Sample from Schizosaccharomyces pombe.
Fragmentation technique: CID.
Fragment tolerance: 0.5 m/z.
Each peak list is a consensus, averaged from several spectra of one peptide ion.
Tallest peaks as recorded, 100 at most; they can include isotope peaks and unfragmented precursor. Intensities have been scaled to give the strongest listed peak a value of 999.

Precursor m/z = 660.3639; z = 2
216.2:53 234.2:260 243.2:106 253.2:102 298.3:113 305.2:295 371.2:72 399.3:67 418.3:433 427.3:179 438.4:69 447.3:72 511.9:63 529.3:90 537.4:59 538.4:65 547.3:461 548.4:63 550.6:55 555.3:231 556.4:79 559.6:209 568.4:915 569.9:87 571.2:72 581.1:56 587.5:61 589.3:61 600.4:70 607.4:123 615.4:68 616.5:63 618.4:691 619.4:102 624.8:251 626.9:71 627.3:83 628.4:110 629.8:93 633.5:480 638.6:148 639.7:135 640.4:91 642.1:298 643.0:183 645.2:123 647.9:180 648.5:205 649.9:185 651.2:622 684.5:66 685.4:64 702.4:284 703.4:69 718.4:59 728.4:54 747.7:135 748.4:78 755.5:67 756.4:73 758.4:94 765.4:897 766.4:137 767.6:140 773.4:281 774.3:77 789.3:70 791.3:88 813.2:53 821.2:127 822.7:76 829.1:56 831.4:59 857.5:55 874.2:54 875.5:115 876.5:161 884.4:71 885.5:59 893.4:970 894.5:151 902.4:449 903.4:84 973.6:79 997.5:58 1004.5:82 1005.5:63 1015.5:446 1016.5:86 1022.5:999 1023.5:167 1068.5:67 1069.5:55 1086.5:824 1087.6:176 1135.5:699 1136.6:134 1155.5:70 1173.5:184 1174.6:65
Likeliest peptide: ALLEQFAELASK
Match confidence: 99%
Alternative assignments: none in contention
Modified residues: none
Molecular formula: C60H98N14O19
Intensity explained: 70%
Protein: Protein sly1 (sly1, O74534)
Location: 128-139
Species: Schizosaccharomyces pombe
Order not shown by the fragments: none
Assigned peaks: y2 (234.2), y3 (305.2), y4 (418.3), y5 (547.3), y6 (618.4), y7 (765.4), y8 (893.4), y8²⁺ (447.3), y9 (1022.5), y9²⁺ (511.9), y10 (1135.5), y10²⁺ (568.4), y11²⁺ (624.8), b3 (298.3), b4 (427.3), b5 (555.3), b6 (702.4), b7 (773.4), b8 (902.4), b9 (1015.5), b10 (1086.5), b11 (1173.5), y2-H2O (216.2), y5-H2O (529.3), y6-H2O (600.4), y7-NH3 (748.4), y9-H2O (1004.5), b5-H2O (537.4), b5-NH3 (538.4), b7-NH3 (756.4), b8-H2O (884.4), b9-H2O (997.5), b10-H2O (1068.5), b11-H2O (1155.5), a4 (399.3), precursor-H2O²⁺ (651.2), y5+i (548.4), b5+i (556.4), y6+i (619.4), b6+i (703.4), y7+i (766.4), b7+i (774.3), y8+i (894.5), b8+i (903.4), b9+i (1016.5), y9+i (1023.5), b10+i (1087.6), y10+i (1136.6), b11+i (1174.6)